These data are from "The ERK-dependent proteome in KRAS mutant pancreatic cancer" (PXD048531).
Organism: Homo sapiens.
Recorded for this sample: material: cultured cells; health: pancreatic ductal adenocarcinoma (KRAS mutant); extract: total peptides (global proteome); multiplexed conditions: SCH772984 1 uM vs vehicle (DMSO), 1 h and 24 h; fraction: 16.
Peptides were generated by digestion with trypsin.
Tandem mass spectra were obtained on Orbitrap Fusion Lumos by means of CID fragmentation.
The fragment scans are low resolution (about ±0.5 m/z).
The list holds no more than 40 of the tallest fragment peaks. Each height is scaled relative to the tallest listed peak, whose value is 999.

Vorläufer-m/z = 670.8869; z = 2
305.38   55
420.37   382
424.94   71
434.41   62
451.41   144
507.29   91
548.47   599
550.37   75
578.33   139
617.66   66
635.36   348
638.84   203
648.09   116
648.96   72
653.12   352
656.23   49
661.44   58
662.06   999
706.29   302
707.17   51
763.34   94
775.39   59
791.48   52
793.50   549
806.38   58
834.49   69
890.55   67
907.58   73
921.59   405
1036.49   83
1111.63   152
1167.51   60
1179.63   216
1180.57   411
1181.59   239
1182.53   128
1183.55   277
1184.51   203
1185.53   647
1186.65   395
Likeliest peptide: (+304.21)-DSAQSPK(+304.21)
Confidence: 0.99
PTMs: a TMTpro tag on the N-terminus and a TMTpro tag on K7 | Elemental formula: C45[13C]14H99N11[15N]4O19 | Precursor mass error: -0.0 ppm | Intensity explained: 52% | Cleavages seen: 6 of 6 | From protein: Rab11 family-interacting protein 5 (RAB11FIP5, Q9BXF6) | Location: 292-298 | Taxon: Homo sapiens | Measured neutral mass: 1339.759 Da
Explained peaks:
305.38   55 n/a
420.37   382 b_1
424.94   71 n/a
434.41   62 y_1-NH3
451.41   144 y_1
507.29   91 b_2
548.47   599 y_2
550.37   75 a_3
578.33   139 b_3
617.66   66 n/a
635.36   348 y_3
638.84   203 n/a
648.09   116 n/a
648.96   72 n/a
653.12   352 n/a
656.23   49 n/a
661.44   58 n/a
662.06   999 parent-H2O^2
706.29   302 b_4
707.17   51 b_4 M+1
763.34   94 y_4
775.39   59 b_5-H2O
791.48   52 n/a
793.50   549 b_5
806.38   58 n/a
834.49   69 y_5
890.55   67 b_6
907.58   73 n/a
921.59   405 y_6
1036.49   83 n/a
1111.63   152 n/a
1167.51   60 n/a
1179.63   216 n/a
1180.57   411 n/a
1181.59   239 n/a
1182.53   128 n/a
1183.55   277 n/a
1184.51   203 n/a
1185.53   647 n/a
1186.65   395 n/a